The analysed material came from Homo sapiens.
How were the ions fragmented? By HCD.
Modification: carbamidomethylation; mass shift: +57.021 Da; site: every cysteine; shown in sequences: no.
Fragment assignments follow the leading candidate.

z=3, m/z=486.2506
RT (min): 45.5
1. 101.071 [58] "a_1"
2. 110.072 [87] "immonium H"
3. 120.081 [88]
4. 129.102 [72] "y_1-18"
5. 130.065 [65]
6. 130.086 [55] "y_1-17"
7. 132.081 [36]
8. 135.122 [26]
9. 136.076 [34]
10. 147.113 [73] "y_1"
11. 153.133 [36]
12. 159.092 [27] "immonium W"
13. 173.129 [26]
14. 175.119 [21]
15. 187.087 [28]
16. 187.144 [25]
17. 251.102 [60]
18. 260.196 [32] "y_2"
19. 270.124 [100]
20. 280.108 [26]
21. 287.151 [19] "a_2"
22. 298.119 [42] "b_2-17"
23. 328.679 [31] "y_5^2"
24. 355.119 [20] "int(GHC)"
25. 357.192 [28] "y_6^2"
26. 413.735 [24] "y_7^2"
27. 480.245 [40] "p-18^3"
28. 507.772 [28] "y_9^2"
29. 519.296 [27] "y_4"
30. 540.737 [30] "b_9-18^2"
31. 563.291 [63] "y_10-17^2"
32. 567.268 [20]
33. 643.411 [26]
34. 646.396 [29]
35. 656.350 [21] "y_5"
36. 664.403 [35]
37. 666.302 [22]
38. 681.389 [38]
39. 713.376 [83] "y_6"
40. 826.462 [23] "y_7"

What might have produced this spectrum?
QWQSTLGHCVLK [99%]

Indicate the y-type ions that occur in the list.
y1, y2, y4, y5, y6, y7 and y9.

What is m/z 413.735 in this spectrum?
Peak at m/z 413.735, assigned y_7^2: the last 7 residues (LGHCVLK), charge 2+.

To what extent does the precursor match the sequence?
Calculation gives m/z 486.2504, hence an error of +0.5 ppm.